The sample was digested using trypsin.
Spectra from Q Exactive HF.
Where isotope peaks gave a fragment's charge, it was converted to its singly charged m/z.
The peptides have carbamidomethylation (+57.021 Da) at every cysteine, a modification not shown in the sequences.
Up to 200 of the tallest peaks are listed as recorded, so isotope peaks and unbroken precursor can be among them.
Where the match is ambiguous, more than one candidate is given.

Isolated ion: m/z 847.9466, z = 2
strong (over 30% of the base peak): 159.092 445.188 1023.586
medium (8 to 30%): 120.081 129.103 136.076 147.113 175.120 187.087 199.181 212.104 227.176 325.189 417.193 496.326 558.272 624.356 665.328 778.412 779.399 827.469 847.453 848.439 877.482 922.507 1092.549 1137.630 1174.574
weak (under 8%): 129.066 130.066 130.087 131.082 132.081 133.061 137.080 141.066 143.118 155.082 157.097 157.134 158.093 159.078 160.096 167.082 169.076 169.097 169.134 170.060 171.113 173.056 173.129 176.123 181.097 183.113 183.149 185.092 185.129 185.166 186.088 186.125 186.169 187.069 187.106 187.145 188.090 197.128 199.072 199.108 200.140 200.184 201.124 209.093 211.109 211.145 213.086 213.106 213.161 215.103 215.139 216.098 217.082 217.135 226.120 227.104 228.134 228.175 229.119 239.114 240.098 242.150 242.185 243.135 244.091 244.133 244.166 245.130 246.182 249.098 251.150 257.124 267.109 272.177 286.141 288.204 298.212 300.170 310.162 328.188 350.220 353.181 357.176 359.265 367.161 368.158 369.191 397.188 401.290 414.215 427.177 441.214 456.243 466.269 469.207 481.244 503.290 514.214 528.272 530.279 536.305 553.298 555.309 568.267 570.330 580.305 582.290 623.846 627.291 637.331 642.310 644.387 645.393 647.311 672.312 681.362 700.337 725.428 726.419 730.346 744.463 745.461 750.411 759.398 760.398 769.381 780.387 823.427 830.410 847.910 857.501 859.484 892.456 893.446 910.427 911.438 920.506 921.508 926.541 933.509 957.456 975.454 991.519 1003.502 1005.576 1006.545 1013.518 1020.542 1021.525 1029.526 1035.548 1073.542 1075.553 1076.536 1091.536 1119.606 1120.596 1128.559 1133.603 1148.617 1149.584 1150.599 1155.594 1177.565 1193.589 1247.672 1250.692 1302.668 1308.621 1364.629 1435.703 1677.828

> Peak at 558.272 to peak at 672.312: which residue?
Gap: 114.040 | Match: asparagine (N) | Residue mass: 114.043

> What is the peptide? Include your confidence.
(-17.03)-QFWLNPVTTEHIVK
Reliability: 99%

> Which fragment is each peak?
| m/z | ion |
|---|---|
| 1023.59 | y9 |
| 445.19 | b3 |
| 159.09 | Imm-W |
| 1137.63 | y10 |
| 665.33 | internal-PVTTEH |
| 827.47 | y7 |
| 417.19 | a3 |
| 212.10 | internal-NP |
| 325.19 | internal-LNP |
| 558.27 | b4 |
| 496.33 | y4 |
| 129.10 | y1-H2O |
| 147.11 | y1 |
| 120.08 | Imm-F |
| 726.42 | y6 |
| 414.22 | internal-WLN |
| 1120.60 | y10-NH3 |
| 228.13 | internal-LN |
| 169.13 | internal-PV-CO |
| 272.18 | internal-WL-CO |
| 530.28 | a4 |
| 201.12 | internal-VT |
| 130.09 | y1-NH3 |
| 160.10 | Imm-W M+1 |
| 926.54 | y8 |
| 183.11 | internal-VT-H2O |
| 197.13 | internal-PV |
| 246.18 | y2 |
| 672.31 | b5 |
| 185.17 | internal-IV-CO |
| 251.15 | internal-HI |
| 300.17 | internal-WL |
| 1005.58 | y9-H2O |
| 213.11 | internal-NP M+1 |
| 267.11 | internal-EH |
| 528.27 | internal-PVTTE |
| 200.14 | internal-LN-CO |
| 239.11 | internal-EH-CO |
| 469.21 | internal-TTEH |
| 368.16 | internal-TEH |
| 481.24 | internal-TEHI |
| 173.13 | internal-VT-CO |
| 213.16 | internal-IV |
| 359.27 | y3 |
| 350.22 | internal-HIV |
| 503.29 | y9-H2O++ |
| 427.18 | b3-H2O |
| 249.10 | internal-EH-H2O |
| 186.17 | internal-IV-CO M+1 |